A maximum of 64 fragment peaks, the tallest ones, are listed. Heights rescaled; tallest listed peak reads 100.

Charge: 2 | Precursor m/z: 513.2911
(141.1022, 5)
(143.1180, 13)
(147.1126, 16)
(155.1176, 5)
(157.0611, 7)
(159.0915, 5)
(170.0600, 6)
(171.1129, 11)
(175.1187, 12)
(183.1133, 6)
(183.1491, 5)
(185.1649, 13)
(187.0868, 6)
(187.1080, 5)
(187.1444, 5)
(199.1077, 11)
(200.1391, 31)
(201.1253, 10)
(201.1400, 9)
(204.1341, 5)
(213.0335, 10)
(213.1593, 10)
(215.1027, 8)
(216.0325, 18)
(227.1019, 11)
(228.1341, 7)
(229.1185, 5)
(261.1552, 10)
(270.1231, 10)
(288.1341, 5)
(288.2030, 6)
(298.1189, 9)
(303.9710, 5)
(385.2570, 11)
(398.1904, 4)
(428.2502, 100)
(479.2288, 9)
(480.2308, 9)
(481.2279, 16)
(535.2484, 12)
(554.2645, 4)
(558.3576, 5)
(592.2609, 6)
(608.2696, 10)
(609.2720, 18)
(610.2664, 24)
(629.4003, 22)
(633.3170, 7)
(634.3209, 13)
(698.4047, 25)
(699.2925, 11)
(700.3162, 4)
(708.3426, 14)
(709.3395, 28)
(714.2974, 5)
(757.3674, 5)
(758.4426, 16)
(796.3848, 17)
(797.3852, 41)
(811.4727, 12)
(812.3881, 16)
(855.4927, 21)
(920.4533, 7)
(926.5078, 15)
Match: VDLGQQPLR (prob. 90%)
Formula: C44H76N14O14
Intensity explained: 12%
Residues whose order the peaks leave open: G4-Q6
Annotated peaks:
175.1187	y1
288.2030	y2
385.2570	y3
698.4047	y6
811.4727	y7
926.5078	y8
215.1027	b2
187.1080	a2

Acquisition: This sample is of Bos taurus origin. Sample conditions: material: testes parenchyma. Protease used: trypsin. Instrument: Q Exactive (fragmentation by HCD).